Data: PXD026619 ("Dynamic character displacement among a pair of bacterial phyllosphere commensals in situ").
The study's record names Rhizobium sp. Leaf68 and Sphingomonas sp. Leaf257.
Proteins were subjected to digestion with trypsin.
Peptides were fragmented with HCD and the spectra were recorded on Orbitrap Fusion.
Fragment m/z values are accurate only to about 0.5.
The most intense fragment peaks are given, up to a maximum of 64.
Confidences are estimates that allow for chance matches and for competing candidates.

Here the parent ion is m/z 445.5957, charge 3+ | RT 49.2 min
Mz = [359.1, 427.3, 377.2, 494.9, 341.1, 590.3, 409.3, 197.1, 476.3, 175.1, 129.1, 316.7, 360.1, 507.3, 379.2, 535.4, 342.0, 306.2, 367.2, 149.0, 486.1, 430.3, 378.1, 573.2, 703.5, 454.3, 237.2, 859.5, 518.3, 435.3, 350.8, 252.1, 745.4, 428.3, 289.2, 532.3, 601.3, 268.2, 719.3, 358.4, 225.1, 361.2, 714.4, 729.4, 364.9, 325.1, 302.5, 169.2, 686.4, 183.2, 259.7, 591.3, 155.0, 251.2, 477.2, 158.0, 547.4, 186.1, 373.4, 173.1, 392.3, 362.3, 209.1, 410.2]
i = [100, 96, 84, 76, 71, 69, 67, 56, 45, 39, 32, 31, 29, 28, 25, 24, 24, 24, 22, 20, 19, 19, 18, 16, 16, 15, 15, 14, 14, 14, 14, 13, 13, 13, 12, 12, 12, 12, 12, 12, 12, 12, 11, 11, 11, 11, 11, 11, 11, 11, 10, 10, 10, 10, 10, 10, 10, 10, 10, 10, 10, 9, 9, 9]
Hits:
1. KIHVGPLNVAMR (99%)
Mods: none | Elemental formula: C59H103N19O14S | Calculated mass: 1333.7653 Da | Error: +0.0 ppm | Bonds covered: 9 of 11 | Source protein: Phosphomethylpyrimidine synthase (thiC, A0ABU5LMT7) | Location: 22-33 | Residues whose order the peaks leave open: K1-I2, V4-G5
Fragment annotation:
m/z 175.1: y1
m/z 268.2: b5²⁺
m/z 289.2: y2-NH3
m/z 306.2: y2
m/z 316.7: b6²⁺
m/z 359.1: y3-H2O
m/z 360.1: y3-H2O M+1
m/z 373.4: b7²⁺
m/z 377.2: y3
m/z 378.1: y3 M+1
m/z 379.2: b3
m/z 430.3: b8²⁺
m/z 476.3: y4
m/z 477.2: y4 M+1
m/z 518.3: b5-NH3
m/z 535.4: b5
m/z 547.4: y10²⁺
m/z 590.3: y5
m/z 591.3: y5 M+1
m/z 703.5: y6
m/z 745.4: b7
m/z 859.5: b8